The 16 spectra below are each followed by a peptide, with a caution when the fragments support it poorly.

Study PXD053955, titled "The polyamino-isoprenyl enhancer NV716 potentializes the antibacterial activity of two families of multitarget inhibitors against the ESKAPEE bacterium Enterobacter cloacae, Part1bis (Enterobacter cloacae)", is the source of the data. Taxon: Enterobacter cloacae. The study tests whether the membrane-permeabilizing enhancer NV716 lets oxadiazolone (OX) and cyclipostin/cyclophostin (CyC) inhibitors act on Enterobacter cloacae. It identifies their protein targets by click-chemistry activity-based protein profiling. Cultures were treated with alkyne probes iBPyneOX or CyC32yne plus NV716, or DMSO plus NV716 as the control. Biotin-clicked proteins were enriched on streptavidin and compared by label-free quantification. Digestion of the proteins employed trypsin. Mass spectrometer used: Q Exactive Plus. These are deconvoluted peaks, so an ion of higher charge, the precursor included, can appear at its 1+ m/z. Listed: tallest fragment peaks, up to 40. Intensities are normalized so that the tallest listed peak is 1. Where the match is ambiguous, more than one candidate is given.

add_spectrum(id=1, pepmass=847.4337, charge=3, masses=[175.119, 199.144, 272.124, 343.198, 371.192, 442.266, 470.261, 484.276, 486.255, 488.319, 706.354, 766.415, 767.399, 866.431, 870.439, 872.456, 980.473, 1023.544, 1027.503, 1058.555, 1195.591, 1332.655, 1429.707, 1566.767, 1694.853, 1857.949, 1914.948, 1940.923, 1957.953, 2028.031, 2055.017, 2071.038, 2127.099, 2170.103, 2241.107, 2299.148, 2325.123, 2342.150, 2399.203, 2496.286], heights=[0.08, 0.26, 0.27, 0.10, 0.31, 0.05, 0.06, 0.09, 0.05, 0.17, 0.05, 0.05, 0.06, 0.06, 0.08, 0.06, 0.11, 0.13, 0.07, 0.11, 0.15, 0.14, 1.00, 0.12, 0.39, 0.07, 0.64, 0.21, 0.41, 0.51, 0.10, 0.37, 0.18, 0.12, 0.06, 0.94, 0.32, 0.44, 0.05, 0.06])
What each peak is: 175.119 y1; 199.144 b2; 272.124 internal VGD; 343.198 a4; 371.192 b4; 442.266 a5; 470.261 b5; 488.319 y4; 706.354 y13-H2O²⁺; 766.415 y6; 1023.544 y9; 1027.503 y18-NH3²⁺; 1195.591 y11; 1332.655 y12; 1429.707 y13; 1566.767 y14; 1940.923 y17-NH3; 1957.953 y17; 2071.038 y18; 2170.103 y19; 2325.123 y21-NH3; 2342.150 y21
Interpretation: VVGDVIGK[Carbamyl]YHPHGDSAVYDTIVR, 85%
Chemical formula: C113H174N32O35; Backbone bonds with an ion: 12 of 22

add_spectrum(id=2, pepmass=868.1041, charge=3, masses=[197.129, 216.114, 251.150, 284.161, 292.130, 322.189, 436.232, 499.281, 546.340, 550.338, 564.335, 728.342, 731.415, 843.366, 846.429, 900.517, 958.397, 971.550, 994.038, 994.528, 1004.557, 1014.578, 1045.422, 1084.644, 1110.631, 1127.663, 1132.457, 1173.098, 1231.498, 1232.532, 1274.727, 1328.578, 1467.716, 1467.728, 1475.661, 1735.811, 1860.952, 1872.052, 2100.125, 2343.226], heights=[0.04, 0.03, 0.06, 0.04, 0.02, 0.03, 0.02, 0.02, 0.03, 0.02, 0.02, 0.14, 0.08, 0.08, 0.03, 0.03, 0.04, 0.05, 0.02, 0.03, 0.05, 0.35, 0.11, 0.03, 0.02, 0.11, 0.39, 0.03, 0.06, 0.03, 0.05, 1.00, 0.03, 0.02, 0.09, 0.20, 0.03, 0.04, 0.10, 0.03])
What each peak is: 197.129 internal PV; 284.161 internal PVS; 292.130 internal YAG; 322.189 y2; 436.232 y3; 499.281 b9-NH3²⁺; 564.335 b10²⁺; 728.342 y5; 843.366 y6; 958.397 y7; 1014.578 b9; 1045.422 y8; 1110.631 b10-NH3; 1127.663 b10; 1132.457 y9; 1274.727 b11; 1328.578 y11; 1475.661 y12
Interpretation: K[Carbamyl]VKPQVYAGLFPVSSDDYENFR, 25% / KVK[Carbamyl]PQVYAGLFPVSSDDYENFR, 10%

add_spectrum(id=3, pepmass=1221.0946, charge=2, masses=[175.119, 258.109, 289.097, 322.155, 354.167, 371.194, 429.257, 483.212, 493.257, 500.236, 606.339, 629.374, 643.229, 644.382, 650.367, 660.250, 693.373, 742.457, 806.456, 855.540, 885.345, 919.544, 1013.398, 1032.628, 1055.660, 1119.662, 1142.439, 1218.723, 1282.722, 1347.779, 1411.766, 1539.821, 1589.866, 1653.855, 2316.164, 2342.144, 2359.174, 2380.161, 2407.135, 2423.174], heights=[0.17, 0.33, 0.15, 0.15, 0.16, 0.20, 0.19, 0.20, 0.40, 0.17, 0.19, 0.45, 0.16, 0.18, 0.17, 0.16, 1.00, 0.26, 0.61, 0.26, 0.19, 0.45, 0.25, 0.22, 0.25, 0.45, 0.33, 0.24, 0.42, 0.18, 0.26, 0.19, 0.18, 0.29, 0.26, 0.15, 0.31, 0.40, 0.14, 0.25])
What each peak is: 175.119 y1; 258.109 b2; 289.097 internal C[Carbamidomethyl]Q; 322.155 y2; 354.167 b3-NH3; 371.194 b3; 429.257 y3-CH4SO; 483.212 b4-NH3; 493.257 y3; 500.236 b4; 606.339 y4; 629.374 y5-CH4SO; 693.373 y5; 742.457 y6-CH4SO; 806.456 y6; 855.540 y7-CH4SO; 885.345 b7-NH3; 919.544 y7; 1013.398 b8-NH3; 1032.628 y8; 1055.660 y9-CH4SO; 1119.662 y9; 1142.439 b9-NH3; 1218.723 y10-CH4SO; 1282.722 y10; 1411.766 y11; 1539.821 y12; 1589.866 y13-CH4SO; 1653.855 y13
Interpretation: QEIEC[Carbamidomethyl]QNQEYSLLLSIK[Carbamyl]M[Oxidation]R, 90%
Chemical formula: C102H169N29O36S2; Backbone bonds with an ion: 16 of 18

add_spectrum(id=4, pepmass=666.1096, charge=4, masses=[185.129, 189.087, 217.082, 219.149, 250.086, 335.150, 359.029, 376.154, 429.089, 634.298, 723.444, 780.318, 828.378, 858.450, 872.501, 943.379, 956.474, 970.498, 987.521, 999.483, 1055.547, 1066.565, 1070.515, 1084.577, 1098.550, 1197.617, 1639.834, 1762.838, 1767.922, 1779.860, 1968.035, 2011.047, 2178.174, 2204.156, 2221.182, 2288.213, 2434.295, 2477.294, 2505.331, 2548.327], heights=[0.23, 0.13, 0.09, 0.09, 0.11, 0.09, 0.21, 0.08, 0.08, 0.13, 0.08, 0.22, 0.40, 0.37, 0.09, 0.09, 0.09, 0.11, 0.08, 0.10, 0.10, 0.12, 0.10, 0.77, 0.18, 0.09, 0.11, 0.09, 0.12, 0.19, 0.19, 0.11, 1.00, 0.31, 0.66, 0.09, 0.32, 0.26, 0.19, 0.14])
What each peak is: 185.129 b2; 335.150 y2; 634.298 y5; 828.378 y7; 999.483 y8; 1098.550 y9; 1197.617 y10; 2011.047 y17; 2204.156 y19-NH3; 2221.182 y19; 2477.294 y22; 2548.327 y23
Interpretation: IAAGQPLSIKQEEVVVK[Carbamyl]GHAVEC[Carbamidomethyl]R, 35%

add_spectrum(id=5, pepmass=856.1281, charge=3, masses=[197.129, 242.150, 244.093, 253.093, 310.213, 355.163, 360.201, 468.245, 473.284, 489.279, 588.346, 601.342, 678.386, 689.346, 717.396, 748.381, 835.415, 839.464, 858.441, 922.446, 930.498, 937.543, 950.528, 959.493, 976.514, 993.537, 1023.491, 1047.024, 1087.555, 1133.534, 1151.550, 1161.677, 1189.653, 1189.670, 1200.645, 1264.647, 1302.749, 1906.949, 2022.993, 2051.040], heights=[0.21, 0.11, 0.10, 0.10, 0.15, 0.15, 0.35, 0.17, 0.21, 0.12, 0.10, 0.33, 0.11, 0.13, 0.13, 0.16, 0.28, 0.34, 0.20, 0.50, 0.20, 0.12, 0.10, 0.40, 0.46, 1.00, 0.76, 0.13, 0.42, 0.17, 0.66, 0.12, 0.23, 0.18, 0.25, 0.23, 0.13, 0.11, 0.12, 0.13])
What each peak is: 197.129 internal PV; 242.150 internal IQ; 310.213 internal PVL; 355.163 internal PEQ; 360.201 y4; 468.245 b4; 473.284 y5; 601.342 y7; 678.386 b6; 748.381 y8; 835.415 y9; 858.441 y10-CH4SO; 922.446 y10; 959.493 y11-CH4SO; 976.514 b9-NH3; 993.537 b9; 1023.491 y11; 1087.555 y12-CH4SO; 1133.534 y12-H2O; 1151.550 y12; 1189.653 b11; 1200.645 y13-CH4SO; 1264.647 y13; 1302.749 b12
Interpretation: LPEQPLSGK[Carbamyl]PVLIQTSSM[Oxidation]GAIGGAR, 90%
Chemical formula: C110H188N32O36S; Backbone bonds with an ion: 13 of 24

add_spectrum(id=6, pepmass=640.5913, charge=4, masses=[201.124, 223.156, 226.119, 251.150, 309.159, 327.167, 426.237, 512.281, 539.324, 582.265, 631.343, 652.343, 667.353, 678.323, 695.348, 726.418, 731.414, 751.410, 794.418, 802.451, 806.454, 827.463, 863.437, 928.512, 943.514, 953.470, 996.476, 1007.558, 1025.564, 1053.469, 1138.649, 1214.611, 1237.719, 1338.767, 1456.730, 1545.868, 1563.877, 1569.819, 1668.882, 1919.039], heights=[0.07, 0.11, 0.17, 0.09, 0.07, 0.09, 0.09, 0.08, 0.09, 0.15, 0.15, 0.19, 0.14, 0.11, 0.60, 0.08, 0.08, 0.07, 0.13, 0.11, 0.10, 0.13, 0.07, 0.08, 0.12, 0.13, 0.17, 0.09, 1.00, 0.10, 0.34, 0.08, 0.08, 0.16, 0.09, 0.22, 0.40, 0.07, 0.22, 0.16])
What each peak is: 201.124 internal TV; 223.156 internal LH-CO; 226.119 internal PQ; 251.150 internal LH; 309.159 internal PQT-H2O; 327.167 internal PQT; 426.237 internal PQTV; 512.281 y4; 539.324 internal PQTVL; 582.265 b5; 667.353 a6; 678.323 b6-NH3; 695.348 b6; 726.418 y6; 794.418 b7; 827.463 y7; 863.437 b8-H2O; 928.512 y8; 996.476 b9; 1007.558 y9-H2O; 1025.564 y9; 1138.649 y10; 1237.719 y11; 1338.767 y12; 1545.868 y14-H2O; 1563.877 y14
Interpretation: K[Carbamyl]HESGIVSDPQTVLPTTTLHEVK, 85%
Chemical formula: C111H183N31O38; Backbone bonds with an ion: 12 of 22

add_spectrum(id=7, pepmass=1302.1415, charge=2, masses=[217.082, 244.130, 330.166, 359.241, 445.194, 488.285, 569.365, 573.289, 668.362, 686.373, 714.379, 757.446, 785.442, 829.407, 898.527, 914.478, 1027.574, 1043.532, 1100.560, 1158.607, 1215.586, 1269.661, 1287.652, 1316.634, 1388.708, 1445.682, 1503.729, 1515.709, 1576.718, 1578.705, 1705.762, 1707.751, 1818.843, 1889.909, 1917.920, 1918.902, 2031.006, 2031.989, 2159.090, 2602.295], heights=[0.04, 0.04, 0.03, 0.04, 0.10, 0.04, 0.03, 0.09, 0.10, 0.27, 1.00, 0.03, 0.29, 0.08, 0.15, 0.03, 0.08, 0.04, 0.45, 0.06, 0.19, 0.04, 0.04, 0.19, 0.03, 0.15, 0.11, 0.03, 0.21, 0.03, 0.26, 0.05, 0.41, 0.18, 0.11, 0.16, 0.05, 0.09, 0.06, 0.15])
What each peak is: 217.082 b2; 244.130 internal DK; 330.166 b3; 359.241 y3; 445.194 b4; 488.285 y4; 573.289 b5; 668.362 b6-H2O; 686.373 b6; 714.379 y6; 757.446 a7; 785.442 b7; 829.407 y7; 898.527 b8; 1027.574 b9; 1043.532 y9; 1100.560 y10; 1158.607 b10; 1215.586 y11; 1287.652 b11; 1316.634 y12; 1388.708 b12; 1445.682 y13; 1503.729 b13; 1576.718 y14; 1705.762 y15; 1818.843 y16; 1889.909 b17; 1917.920 y17; 2031.006 y18; 2159.090 y19
Interpretation: TDLDKLVIEMETN[Deamidated]GTIDPEEAIR, 99%
Chemical formula: C110H183N27O43S; Backbone bonds with an ion: 17 of 22

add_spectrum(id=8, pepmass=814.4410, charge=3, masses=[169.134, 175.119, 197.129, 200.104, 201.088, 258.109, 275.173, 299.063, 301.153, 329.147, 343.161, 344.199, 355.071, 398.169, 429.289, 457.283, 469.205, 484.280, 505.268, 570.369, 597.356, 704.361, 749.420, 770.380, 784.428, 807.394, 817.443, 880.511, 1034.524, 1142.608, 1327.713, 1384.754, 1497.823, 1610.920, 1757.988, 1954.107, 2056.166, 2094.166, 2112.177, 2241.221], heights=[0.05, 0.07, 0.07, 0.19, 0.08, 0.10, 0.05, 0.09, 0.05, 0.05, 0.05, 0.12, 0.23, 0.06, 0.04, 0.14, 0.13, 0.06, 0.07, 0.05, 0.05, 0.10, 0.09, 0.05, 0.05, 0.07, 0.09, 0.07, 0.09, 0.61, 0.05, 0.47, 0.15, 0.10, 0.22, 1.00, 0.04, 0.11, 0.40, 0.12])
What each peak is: 169.134 internal PV-CO; 197.129 internal PV; 200.104 b3; 201.088 internal AE; 258.109 internal EQ; 275.173 y2; 301.153 a4; 329.147 b4; 344.199 internal PVF; 457.283 internal PVFL; 469.205 b6-H2O; 505.268 y4; 570.369 internal PVFLI; 704.361 y6; 749.420 y14²⁺; 817.443 y7; 1142.608 y10; 1384.754 y13; 1497.823 y14; 1610.920 y15; 1757.988 y16; 1954.107 y18; 2094.166 y20-H2O; 2112.177 y20; 2241.221 y21
Interpretation: AGAEGTPVFLIGGKPEVLAQTEQK with an M+1 precursor, 99%
Chemical formula: C109H178N28O35; Backbone bonds with an ion: 12 of 23

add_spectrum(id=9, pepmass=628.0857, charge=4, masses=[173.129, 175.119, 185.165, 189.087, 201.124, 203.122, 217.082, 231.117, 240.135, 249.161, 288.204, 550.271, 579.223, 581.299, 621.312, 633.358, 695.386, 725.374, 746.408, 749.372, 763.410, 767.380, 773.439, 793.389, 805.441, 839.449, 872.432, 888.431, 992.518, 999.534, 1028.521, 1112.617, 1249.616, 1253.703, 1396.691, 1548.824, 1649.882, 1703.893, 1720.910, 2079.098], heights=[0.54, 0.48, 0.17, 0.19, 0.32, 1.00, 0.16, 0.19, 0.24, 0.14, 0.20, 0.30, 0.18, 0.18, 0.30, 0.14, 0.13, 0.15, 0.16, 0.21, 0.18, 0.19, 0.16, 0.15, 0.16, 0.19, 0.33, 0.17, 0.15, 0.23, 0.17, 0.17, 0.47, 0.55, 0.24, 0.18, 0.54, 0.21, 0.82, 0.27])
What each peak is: 173.129 internal SL-CO; 175.119 y1; 201.124 internal SL; 203.122 a2; 231.117 b2; 746.408 y13²⁺; 999.534 y9; 1112.617 y10; 1548.824 y14; 1649.882 y15; 1703.893 y16-NH3; 1720.910 y16; 2079.098 y20
Interpretation: MVSLTGSIATGEHIIGHTASSIK[Carbamyl]R, 35%

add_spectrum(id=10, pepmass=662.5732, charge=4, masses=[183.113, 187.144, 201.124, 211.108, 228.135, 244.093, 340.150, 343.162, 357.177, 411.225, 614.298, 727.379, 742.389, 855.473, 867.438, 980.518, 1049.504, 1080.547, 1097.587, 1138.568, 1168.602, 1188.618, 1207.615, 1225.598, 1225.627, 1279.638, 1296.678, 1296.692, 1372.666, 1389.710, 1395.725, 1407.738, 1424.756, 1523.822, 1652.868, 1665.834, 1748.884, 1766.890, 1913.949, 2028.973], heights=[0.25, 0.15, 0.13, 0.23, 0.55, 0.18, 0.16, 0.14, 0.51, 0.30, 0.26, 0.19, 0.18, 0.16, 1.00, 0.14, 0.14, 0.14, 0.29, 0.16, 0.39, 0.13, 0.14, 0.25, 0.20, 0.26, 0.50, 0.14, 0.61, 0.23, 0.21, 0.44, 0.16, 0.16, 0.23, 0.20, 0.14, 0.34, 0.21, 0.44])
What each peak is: 228.135 b2; 357.177 b3; 867.438 y7; 980.518 y8; 1188.618 y10; 1665.834 y14-H2O
Interpretation: [Carbamidomethyl]-AVETIDFMTAHWAHLPYDFLGR, 35%

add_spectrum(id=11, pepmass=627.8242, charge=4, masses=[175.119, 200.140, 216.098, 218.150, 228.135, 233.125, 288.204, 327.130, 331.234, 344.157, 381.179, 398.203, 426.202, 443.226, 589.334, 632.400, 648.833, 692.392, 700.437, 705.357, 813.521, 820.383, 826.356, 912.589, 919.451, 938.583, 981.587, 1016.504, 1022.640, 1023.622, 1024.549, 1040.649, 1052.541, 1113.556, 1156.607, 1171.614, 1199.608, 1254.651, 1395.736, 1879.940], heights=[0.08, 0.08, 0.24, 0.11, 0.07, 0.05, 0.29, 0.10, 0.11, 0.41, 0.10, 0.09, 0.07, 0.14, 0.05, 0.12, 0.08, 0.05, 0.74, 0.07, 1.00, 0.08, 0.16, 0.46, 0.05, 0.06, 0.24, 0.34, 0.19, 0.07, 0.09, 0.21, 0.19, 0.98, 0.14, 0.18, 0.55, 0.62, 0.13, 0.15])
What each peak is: 175.119 y1; 288.204 y2; 648.833 b12²⁺; 705.357 y6; 820.383 y7; 919.451 y8; 1016.504 y9; 1024.549 a10; 1052.541 b10; 1113.556 y10; 1171.614 a11; 1199.608 b11; 1254.651 precursor²⁺; 1395.736 b13
Interpretation: GHRPGVK[Carbamyl]GGYFPVPPVDSSQDIR, 35%

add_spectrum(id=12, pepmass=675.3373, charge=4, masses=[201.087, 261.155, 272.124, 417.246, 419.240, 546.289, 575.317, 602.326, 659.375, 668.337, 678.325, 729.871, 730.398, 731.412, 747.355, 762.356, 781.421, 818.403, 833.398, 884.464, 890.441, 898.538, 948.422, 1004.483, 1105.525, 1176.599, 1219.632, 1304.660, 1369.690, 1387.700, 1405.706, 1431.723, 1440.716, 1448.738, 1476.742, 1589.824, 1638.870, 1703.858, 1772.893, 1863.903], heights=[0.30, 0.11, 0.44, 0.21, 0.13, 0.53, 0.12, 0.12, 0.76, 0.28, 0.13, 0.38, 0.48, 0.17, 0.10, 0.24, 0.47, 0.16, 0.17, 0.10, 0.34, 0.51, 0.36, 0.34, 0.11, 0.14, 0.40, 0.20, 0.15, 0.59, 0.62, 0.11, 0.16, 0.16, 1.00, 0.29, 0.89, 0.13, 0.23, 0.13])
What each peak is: 602.326 y5; 762.356 y6; 781.421 b16-H2O²⁺; 818.403 y15²⁺; 833.398 y7; 948.422 y8; 1219.632 y23²⁺; 1448.738 b15-H2O
Interpretation: LM[Oxidation]GAEVIPVHSGSATLK[Carbamyl]DAC[Carbamidomethyl]NEALR, 35%

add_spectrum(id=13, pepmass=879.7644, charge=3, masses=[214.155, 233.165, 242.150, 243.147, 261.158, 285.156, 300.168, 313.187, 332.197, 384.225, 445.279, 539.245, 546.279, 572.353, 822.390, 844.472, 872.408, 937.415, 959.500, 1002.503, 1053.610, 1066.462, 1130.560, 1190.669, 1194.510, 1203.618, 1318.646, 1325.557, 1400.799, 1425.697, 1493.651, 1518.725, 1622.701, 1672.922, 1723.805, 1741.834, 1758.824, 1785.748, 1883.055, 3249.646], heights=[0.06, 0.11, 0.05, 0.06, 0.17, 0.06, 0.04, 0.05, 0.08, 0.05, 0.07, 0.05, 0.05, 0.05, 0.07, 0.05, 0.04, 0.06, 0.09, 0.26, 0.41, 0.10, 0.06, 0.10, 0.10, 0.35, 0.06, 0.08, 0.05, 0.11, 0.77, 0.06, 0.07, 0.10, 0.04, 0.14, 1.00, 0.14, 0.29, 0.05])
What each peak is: 243.147 b2; 285.156 internal GVQ; 300.168 b3; 384.225 internal GVQV; 546.279 y4; 822.390 y6; 937.415 y7; 1066.462 y8; 1194.510 y9; 1325.557 y10; 1493.651 y12; 1622.701 y13; 1785.748 y14
Interpretation: AK[Carbamyl]GVQVIIYEPAMQEDEFFHSR, 85%
Chemical formula: C118H177N31O36S; Backbone bonds with an ion: 11 of 21

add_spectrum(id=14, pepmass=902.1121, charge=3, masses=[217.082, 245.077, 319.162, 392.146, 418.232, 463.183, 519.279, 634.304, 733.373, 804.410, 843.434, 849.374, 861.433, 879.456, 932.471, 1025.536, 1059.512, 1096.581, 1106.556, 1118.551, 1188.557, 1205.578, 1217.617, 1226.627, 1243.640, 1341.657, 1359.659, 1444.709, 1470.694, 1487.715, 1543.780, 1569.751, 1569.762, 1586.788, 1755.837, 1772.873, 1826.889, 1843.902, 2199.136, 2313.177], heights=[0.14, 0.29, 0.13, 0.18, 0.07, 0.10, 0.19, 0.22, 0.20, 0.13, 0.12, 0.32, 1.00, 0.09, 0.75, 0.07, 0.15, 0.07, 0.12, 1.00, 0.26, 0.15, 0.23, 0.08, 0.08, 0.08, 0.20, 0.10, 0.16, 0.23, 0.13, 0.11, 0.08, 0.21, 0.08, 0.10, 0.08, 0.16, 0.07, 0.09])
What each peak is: 217.082 a2; 245.077 b2; 319.162 y3; 392.146 b3; 418.232 y4; 463.183 b4; 519.279 y5; 634.304 y6; 733.373 y7; 804.410 y8; 849.374 b7; 861.433 y9; 932.471 y10; 1059.512 b9; 1118.551 y11; 1188.557 b10; 1217.617 y12; 1341.657 b11-H2O; 1359.659 b11; 1470.694 b12-NH3; 1487.715 b12; 1569.751 b13-NH3; 1586.788 b13; 1755.837 b14-NH3; 1772.873 b14; 1826.889 b15-NH3; 1843.902 b15; 2313.177 y21
Interpretation: DEFAETRPLEK[Carbamyl]QVWAGAVDTVGDK, 90%
Chemical formula: C118H182N32O41; Backbone bonds with an ion: 17 of 23

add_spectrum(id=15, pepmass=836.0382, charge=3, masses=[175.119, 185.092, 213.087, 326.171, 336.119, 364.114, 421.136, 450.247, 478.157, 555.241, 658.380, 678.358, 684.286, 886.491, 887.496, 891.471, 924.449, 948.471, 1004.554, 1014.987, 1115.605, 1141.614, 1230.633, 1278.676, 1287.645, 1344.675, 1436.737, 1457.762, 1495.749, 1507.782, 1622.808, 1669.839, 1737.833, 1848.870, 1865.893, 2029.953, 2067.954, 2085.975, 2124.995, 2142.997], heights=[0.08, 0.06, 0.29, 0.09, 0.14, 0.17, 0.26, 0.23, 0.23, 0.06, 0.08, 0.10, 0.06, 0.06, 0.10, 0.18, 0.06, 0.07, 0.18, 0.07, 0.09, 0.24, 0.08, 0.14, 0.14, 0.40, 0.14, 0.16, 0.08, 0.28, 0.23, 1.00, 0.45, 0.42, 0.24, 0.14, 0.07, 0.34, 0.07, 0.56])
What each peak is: 175.119 y1; 336.119 a3; 364.114 b3; 421.136 b4; 450.247 y3; 478.157 b5; 678.358 y5; 891.471 y7; 924.449 y16-H2O²⁺; 1004.554 y8; 1014.987 y17²⁺; 1141.614 y9; 1278.676 y10; 1436.737 y12; 1507.782 y13; 1622.808 y14; 1737.833 y15; 1848.870 y16-NH3; 1865.893 y16; 2067.954 y18-H2O; 2085.975 y18; 2124.995 y19-H2O; 2142.997 y19
Interpretation: [Formyl]-GDYGGYQDDAGTHHLNVLDFQR, 85%
Chemical formula: C108H152N32O38; Backbone bonds with an ion: 15 of 21

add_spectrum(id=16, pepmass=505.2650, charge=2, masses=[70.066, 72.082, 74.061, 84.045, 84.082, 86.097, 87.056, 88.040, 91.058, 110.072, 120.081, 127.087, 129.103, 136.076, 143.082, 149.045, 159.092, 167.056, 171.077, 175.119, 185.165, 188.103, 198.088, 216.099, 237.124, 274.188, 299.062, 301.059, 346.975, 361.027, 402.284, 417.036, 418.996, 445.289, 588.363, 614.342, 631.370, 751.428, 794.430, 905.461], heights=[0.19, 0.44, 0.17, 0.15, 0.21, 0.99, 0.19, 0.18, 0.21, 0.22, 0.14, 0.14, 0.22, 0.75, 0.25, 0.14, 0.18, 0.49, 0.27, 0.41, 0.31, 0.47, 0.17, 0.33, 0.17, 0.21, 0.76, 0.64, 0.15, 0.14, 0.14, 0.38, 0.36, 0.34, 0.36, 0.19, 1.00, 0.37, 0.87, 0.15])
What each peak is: 72.082 imm V; 74.061 imm T; 87.056 a1; 136.076 imm Y; 159.092 imm W; 175.119 y1; 188.103 a2; 198.088 b2-H2O; 216.099 b2; 274.188 y2; 445.289 y3; 614.342 y4-NH3; 631.370 y4; 794.430 y5
Interpretation: NTYWK[Carbamyl]VR, 90%
Chemical formula: C46H68N14O12; Backbone bonds with an ion: 5 of 6